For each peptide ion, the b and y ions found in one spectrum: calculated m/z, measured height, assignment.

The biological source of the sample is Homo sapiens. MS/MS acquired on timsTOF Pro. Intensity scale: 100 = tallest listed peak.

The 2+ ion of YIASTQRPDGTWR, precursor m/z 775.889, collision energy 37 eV
348.192  72 "b3", 435.224  100 "b4"
462.246  45 "y3", 519.267  46 "y4"
731.347  50 "y6", 1032.511  56 "b9"
1376.659  12 "b12"

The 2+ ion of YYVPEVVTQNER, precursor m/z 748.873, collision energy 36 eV
304.162  89 "y2", 327.134  66 "b2"
418.204  73 "y3", 426.202  45 "b3"
647.311  58 "y5", 746.379  81 "y6"
845.448  46 "y7", 974.490  50 "y8"
1071.543  85 "y9", 1170.611  100 "y10"

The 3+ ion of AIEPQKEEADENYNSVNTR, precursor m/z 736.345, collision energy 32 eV
314.171  52 "b3", 390.210  69 "y3"
489.278  29 "y4", 556.267  63 "b10++"
576.310  57 "y5", 620.788  77 "b11++"
677.810  39 "b12++", 690.353  100 "y6"
706.308  24 "y12++", 759.341  41 "b13++"
834.877  39 "y14++", 853.416  64 "y7"
947.432  43 "y16++", 967.459  38 "y8"
996.500  51 "b9", 1011.954  45 "y17++"
1096.502  22 "y9", 1111.527  49 "b10"
1240.569  53 "b11", 1282.566  30 "y11"
1354.612  5 "b12"

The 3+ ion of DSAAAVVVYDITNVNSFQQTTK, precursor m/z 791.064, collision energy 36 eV
345.140  43 "b4", 416.178  66 "b5"
420.217  74 "y7++", 477.238  63 "y8++"
477.267  70 "y4", 515.246  45 "b6"
614.314  74 "b7", 713.383  19 "b8"
752.394  39 "y6", 839.426  35 "y7"
953.469  100 "y8", 1052.537  35 "y9"
1267.628  32 "y11", 1658.802  6 "y14"

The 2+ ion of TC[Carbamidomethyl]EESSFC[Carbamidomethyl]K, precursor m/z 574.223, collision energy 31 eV
262.086  36 "b2", 307.143  14 "y2"
391.128  20 "b3", 454.212  21 "y3"
520.171  23 "b4", 541.244  44 "y4"
607.203  17 "b5", 628.276  57 "y5"
757.319  21 "y6", 886.361  100 "y7"
1001.334  14 "b8", 1046.392  30 "y8"

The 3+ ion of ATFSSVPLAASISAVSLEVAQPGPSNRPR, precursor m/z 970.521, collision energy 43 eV
494.225  30 "b5", 593.293  24 "b6"
726.401  32 "y6", 803.430  23 "b8"
983.029  27 "y19++", 1018.548  39 "y20++"
1110.608  36 "y22++", 1159.135  100 "y23++"
1208.669  36 "y24++", 1252.185  25 "y25++"
1295.701  31 "y26++"

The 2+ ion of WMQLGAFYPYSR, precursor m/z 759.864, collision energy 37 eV
262.151  47 "y2", 318.127  23 "b2"
425.214  25 "y3", 446.186  49 "b3"
522.267  20 "y4", 559.270  25 "b4"
685.330  61 "y5", 687.328  23 "b6"
832.399  74 "y6", 834.397  33 "b7"
903.436  41 "y7", 960.457  100 "y8"
997.460  34 "b8", 1073.542  60 "y9"
1201.600  39 "y10", 1332.641  17 "y11"

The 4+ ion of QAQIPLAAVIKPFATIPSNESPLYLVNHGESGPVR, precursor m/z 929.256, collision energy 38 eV
328.162  26 "b3", 441.246  94 "b4"
838.417  28 "y8", 952.460  31 "y9"
1026.511  69 "y19++", 1083.053  19 "y20++"
1133.577  36 "y21++", 1194.170  21 "b23++"
1242.630  47 "y23++", 1291.156  100 "y24++"